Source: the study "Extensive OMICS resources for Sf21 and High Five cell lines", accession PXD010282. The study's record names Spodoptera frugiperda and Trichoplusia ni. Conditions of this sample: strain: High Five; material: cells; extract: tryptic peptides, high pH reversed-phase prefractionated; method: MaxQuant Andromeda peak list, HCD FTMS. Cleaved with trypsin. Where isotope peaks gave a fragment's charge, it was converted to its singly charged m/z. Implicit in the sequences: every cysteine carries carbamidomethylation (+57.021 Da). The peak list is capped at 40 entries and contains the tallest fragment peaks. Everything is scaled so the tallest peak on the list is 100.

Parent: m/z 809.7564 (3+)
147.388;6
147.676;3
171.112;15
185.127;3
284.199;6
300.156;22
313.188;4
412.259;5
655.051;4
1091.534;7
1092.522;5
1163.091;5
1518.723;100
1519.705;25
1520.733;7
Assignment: VAEVQAIVVPCGITASSSPEERK (weak)
Peak annotations:
ion	m/z
b_2	171.112
internal-AI	185.127
internal-AIV	284.199
b_3	300.156
internal-QAI	313.188
internal-VQAI	412.259
y_10	1091.534
y_14	1518.723